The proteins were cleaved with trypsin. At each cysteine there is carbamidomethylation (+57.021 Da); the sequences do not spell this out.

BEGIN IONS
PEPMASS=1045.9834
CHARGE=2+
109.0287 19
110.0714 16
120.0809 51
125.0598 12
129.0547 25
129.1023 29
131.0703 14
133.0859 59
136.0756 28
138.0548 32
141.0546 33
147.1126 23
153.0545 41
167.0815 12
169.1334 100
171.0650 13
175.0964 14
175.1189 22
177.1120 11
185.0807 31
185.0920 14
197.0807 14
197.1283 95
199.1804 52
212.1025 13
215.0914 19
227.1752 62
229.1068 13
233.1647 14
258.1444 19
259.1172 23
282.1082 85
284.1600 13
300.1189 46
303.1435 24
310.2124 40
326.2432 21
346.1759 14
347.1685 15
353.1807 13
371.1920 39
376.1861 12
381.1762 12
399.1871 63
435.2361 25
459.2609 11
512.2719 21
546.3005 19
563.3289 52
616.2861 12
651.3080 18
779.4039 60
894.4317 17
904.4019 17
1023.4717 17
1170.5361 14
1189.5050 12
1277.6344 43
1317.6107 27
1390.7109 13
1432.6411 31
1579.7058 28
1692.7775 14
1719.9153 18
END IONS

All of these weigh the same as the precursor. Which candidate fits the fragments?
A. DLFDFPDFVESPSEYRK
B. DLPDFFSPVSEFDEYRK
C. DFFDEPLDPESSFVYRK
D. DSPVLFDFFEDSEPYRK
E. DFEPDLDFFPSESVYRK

Answer: D
Matched b and y ions per candidate: 3 for A, 1 for B, 1 for C, 13 for D and 1 for E.

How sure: probable, 90%
Peak assignments: 120.0809 immonium F, 129.1023 y1-18, 136.0756 immonium Y, 147.1126 y1, 282.1082 b3-18, 284.1600 SPV internal, 300.1189 b3, 310.2124 PVL internal, 371.1920 a4, 376.1861 LFD internal, 381.1762 b4-18, 399.1871 b4, 512.2719 b5, 546.3005 y4-17, 563.3289 y4, 779.4039 y6, 894.4317 y7, 1023.4717 y8, 1170.5361 y9, 1317.6107 y10, 1432.6411 y11, 1579.7058 y12, 1692.7775 y13